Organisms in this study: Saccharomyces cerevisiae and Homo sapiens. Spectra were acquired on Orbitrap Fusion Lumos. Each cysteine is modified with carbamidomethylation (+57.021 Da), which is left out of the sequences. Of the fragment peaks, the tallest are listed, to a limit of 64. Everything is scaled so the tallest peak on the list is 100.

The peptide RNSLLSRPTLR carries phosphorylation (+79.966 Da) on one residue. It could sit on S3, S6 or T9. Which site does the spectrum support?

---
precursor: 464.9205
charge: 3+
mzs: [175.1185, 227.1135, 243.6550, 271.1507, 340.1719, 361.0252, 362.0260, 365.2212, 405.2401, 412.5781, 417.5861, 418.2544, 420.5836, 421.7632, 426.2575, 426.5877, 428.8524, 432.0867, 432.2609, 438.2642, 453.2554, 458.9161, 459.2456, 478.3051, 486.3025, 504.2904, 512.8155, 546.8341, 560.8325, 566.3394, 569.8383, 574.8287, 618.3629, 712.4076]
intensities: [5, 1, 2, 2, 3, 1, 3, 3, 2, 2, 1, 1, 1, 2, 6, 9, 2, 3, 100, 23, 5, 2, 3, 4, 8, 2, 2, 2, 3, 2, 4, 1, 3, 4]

RNS(+79.97)LLSRPTLR, with S3 as the site. y6(2+) at 365.2212, y7(2+) at 421.7632 and y8(2+) at 478.3051 will fit S3 but will not fit S6. Take y6(2+) at 365.2212, y8(2+) at 478.3051 and y4 at 486.3025: this evidence fits S3 and not T9.

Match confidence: secure
Marked peaks:
* 175.1185 = y1
* 486.3025 = y4
* 243.6550 = y4(2+)
* 365.2212 = y6(2+)
* 421.7632 = y7(2+)
* 478.3051 = y8(2+)
* 271.1507 = b2
* 712.4076 = y6-NH3
* 512.8155 = y9-H3PO4(2+)
* 569.8383 = y10-H3PO4(2+)
* 340.1719 = b3-H3PO4
* 453.2554 = b4-H3PO4
* 566.3394 = b5-H3PO4
* 405.2401 = b7-H3PO4(2+)
* 504.2904 = b9-H3PO4(2+)
* 560.8325 = b10-H3PO4(2+)
* 432.2609 = parent-H3PO4(3+)
* 458.9161 = parent-H2O(3+)
* 459.2456 = parent-NH3(3+)